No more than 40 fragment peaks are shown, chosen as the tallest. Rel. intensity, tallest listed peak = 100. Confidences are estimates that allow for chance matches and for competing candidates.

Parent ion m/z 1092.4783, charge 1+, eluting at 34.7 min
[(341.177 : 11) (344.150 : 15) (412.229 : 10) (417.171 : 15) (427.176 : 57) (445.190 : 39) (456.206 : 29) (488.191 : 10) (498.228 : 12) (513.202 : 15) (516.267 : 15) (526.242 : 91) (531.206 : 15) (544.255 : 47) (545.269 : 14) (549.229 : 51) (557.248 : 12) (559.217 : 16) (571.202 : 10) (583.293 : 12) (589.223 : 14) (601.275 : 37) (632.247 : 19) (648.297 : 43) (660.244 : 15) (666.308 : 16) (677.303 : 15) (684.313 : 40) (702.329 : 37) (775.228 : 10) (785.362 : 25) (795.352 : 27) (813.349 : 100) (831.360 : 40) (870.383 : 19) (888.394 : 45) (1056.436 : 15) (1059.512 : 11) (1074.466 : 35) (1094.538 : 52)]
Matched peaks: b3 = 344.150, b4 = 445.190, a5 = 516.267, b5-18 = 526.242, y5-18 = 531.206, b5 = 544.255, y5 = 549.229, b6 = 601.275, y6 = 648.297, b7-18 = 684.313, b7 = 702.329, b8-18 = 813.349, b8 = 831.360, b9-18 = 870.383, b9 = 888.394, prec-18 = 1074.466
Likeliest peptide: DIDTVGTEGW - 0.99
Mods: none | Calculated mass: 1091.4771 Da | Share of listed intensity explained: 60% | Bond coverage: 7 of 9 | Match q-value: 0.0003 | From protein: Coatomer subunit alpha (COPA, P53621) | Residues: 836-845 | Protein's organism: Homo sapiens

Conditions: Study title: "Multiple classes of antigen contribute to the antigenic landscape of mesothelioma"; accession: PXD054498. Sample source (organism): Homo sapiens. Experimental condition: material: pleural effusion cells; clinical group: epithelioid malignant pleural mesothelioma; extract: HLA class I peptides (W6/32 immunoprecipitation). No protease digestion was performed before the peptides were measured. Mass spectrometer used: Bruker Daltonics timsTOF series.